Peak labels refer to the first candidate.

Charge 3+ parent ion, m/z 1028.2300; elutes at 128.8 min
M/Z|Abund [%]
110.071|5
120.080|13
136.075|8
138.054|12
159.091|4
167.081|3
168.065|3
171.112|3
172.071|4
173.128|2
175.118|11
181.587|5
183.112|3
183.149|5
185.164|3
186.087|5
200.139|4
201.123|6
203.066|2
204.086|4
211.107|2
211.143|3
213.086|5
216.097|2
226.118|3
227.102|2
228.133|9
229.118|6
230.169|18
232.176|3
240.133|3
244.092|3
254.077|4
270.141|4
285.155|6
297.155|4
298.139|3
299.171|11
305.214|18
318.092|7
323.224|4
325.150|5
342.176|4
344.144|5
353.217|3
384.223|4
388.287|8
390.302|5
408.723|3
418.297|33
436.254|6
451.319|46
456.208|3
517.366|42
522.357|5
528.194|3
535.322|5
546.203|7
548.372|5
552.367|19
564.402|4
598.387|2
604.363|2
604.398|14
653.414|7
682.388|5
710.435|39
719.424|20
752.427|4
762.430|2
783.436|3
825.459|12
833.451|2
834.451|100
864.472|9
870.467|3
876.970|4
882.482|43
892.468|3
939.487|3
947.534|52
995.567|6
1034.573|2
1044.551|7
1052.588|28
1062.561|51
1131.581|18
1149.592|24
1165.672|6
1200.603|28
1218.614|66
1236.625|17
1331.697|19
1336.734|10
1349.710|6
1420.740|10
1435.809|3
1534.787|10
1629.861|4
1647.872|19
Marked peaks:
* 451.319 = y1
* 552.367 = y2
* 653.414 = y3
* 710.435 = y4
* 825.459 = y5
* 882.482 = y6
* 995.567 = y7
* 1052.588 = y8
* 1165.672 = y9
* 1336.734 = y11
* 1435.809 = y12
* 418.297 = b1
* 517.366 = b2
* 604.398 = b3
* 719.424 = b4
* 834.451 = b5
* 947.534 = b6
* 1062.561 = b7
* 1149.592 = b8
* 1236.625 = b9
* 1349.710 = b10
* 1420.740 = b11
* 1534.787 = b12
* 1647.872 = b13
* 864.472 = y6-H2O
* 1034.573 = y8-H2O
* 1044.551 = b7-H2O
* 1131.581 = b8-H2O
* 1218.614 = b9-H2O
* 1331.697 = b10-H2O
* 1629.861 = b13-H2O
* 390.302 = a1
* 171.112 = int LG
* 172.071 = int GN
* 173.128 = int SL-CO
* 183.112 = int SL-H2O
* 186.087 = int AN
* 200.139 = int NL-CO
* 201.123 = int SL
* 203.066 = int SD
* 228.133 = int NL
* 229.118 = int DL
* 285.155 = int GNL
* 299.171 = int LAN
* 318.092 = int SDD
* 342.176 = int GNLG
* 344.144 = int DDL
* 384.223 = int NLVG
* 305.214 = cleaved tag
Peptide matches:
* [TMTpro]-LVSDDLDSSLANLVGNLGIGN[Deamidated]GTTK[TMTpro] [confident]
Formula: C120[13C]14H226N30[15N]4O47
Calculated mass: 3081.6691 Da
Precursor mass error: -0.3 ppm
Share of listed intensity explained: 77%
Bond coverage: 23 of 24
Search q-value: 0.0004
Protein: Phosphatidylinositol-binding clathrin assembly protein (Picalm, Q7M6Y3)
Location: 535-559
Order not shown by the fragments: G15-N16

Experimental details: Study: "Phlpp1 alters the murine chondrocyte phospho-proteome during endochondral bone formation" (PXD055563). Sample: Mus musculus. The digestion used trypsin. The experiment used Orbitrap Fusion Lumos as its mass spectrometer.